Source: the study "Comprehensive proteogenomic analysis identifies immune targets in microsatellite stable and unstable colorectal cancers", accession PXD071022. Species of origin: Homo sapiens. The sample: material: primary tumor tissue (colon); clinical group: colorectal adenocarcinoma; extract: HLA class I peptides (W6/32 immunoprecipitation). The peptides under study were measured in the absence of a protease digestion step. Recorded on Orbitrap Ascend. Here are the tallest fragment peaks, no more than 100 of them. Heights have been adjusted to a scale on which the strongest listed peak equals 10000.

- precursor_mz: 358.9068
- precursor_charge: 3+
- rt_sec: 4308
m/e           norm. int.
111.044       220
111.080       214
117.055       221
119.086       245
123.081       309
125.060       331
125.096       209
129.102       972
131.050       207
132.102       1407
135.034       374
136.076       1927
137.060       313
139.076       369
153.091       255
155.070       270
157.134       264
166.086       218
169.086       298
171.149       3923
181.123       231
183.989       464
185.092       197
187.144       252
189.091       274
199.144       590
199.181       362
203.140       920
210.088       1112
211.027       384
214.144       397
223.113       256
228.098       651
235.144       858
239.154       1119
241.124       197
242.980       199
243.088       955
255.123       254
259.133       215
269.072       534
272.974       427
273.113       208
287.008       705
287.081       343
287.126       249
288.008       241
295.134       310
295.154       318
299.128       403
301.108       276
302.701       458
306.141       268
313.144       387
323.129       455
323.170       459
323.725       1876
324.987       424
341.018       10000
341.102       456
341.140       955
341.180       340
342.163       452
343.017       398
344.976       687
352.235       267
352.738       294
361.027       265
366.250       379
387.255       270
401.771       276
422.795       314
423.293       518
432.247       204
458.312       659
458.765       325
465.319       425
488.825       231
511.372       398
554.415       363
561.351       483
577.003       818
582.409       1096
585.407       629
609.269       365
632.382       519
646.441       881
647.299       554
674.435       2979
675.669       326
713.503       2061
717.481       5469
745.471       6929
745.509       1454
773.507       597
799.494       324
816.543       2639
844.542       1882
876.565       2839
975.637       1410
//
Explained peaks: 171.149 [a2+]; 876.565 [y7+]; 713.503 [y6+]; 136.076 [immonium Y]; 975.637 [y8+]; 132.102 [y1+]; 203.140 [y2+]; 585.407 [y5+]; 199.144 [b2+]
First choice: VVYKRLIAL
How sure: almost certain
Modified residues: none | Error: +2.3 ppm | Bonds covered: 6 of 8 | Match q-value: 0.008 | Order not shown by the fragments: R5-I7